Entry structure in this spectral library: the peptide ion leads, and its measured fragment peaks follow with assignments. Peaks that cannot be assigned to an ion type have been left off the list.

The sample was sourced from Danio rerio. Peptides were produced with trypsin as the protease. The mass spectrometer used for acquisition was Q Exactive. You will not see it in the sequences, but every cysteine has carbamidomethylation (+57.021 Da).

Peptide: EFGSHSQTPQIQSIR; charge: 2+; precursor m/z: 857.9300
120.080	49	imm F
175.119	158	y1
225.098	115	int. SH
249.123	61	a2
259.108	44	b2-H2O
316.128	173	b3-H2O
375.234	131	y3
503.293	148	y4
530.236	114	a5
540.219	194	b5-H2O
558.230	155	b5
616.378	81	y5
627.251	136	b6-H2O
638.839	148	y11-H2O++
645.264	108	b6
647.846	230	y11++
691.361	61	y12++
710.864	42	y13-H2O++
719.872	94	y13++
744.429	43	y6
755.303	128	b7-H2O
773.315	86	b7
793.410	76	y14++
841.487	999	y7
848.920	622	p-H2O++
874.367	139	b8
942.534	491	y8
1053.574	89	y9-NH3
1070.593	390	y9
1139.616	60	y10-H2O
1140.602	92	y10-NH3
1157.624	854	y10
1294.683	90	y11
Certainty: 99%

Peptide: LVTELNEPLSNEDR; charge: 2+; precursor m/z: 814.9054
175.119	265	y1
185.164	330	a2
201.123	64	int. VT
203.102	77	int. TE-CO
213.087	44	int. TE-H2O
213.159	249	b2
215.139	42	int. EL-CO
231.097	215	int. TE
243.133	39	int. EL
244.092	48	int. NE
290.145	67	y2
296.196	85	b3-H2O
312.154	48	int. VTE-H2O
314.207	76	b3
326.170	42	int. TEL-H2O
330.165	53	int. VTE
344.180	109	int. TEL
357.175	52	int. ELN
425.240	96	b4-H2O
443.250	125	b4
533.231	60	y4
538.324	38	b5-H2O
556.332	49	b5
620.262	102	y5
733.345	60	y6
782.395	41	b7-NH3
799.421	44	b7
830.398	999	y7
941.425	66	y8-H2O
959.440	223	y8
1056.460	85	y9-NH3
1073.482	534	y9
1169.547	47	y10-NH3
1186.566	264	y10
1315.613	93	y11
1416.661	201	y12
Certainty: 90%

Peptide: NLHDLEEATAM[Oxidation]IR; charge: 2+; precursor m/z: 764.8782
110.072	999	imm H
175.119	329	y1
200.139	392	a2
228.134	113	b2
347.182	293	b3-H2O
348.163	208	b3-NH3
365.193	233	b3
480.219	263	b4
593.304	129	b5
619.311	525	y11-CH4SO++
651.312	599	y11++
678.356	261	y6
722.352	119	b6
732.877	222	p-CH4SO++
743.407	231	y7-CH4SO
756.356	150	p-NH3++
807.399	227	y7
872.450	364	y8-CH4SO
936.445	312	y8
985.529	406	y9-CH4SO
1049.530	373	y9
1100.556	765	y10-CH4SO
1164.550	468	y10
1237.615	160	y11-CH4SO
1301.620	117	y11
Certainty: 99%

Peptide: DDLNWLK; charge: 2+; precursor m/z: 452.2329
84.081	117	imm K-NH3
86.097	999	imm L/I
88.040	166	a1
129.102	110	y1-H2O
130.086	116	y1-NH3
147.113	193	y1
159.092	64	imm W
201.123	104	int. DL-CO
203.066	116	a2
228.135	44	int. LN
229.118	65	int. DL
231.060	77	b2
260.196	105	y2
272.148	29	y4-NH3++
273.134	36	int. NW-CO
301.129	46	int. NW
414.214	74	int. LNW
446.275	51	y3
543.292	28	y4-NH3
560.320	86	y4
673.402	38	y5
Certainty: 99%

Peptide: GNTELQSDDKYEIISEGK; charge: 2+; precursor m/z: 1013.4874
147.112	521	y1
204.133	779	y2
255.108	246	b3-H2O
384.149	536	b4-H2O
420.207	999	y4
497.236	223	b5-H2O
533.291	691	y5
646.381	249	y6
775.418	242	y7
812.905	255	y14++
938.482	268	y8
1004.466	321	p-H2O++
1296.630	312	y11
1380.581	310	b12
1383.659	924	y12
1493.676	460	b13
1511.708	350	y13
Certainty: 99%

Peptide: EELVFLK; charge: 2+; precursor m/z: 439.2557
72.081	282	imm V
84.045	170	imm E-H2O
84.081	79	imm K-NH3
86.097	999	imm L/I
102.055	75	a1
120.081	176	imm F
129.102	147	y1-H2O
130.086	120	y1-NH3
147.112	325	y1
185.164	84	int. LV-CO
213.159	62	int. LV
219.149	28	int. VF-CO
231.096	71	a2
233.164	133	int. FL-CO
241.081	80	b2-H2O
242.185	34	y2-H2O
247.143	61	int. VF
259.091	34	b2
260.196	207	y2
261.158	34	int. FL
354.164	89	b3-H2O
360.226	69	int. LVF
407.264	284	y3
453.233	20	b4-H2O
506.331	128	y4
Certainty: 99%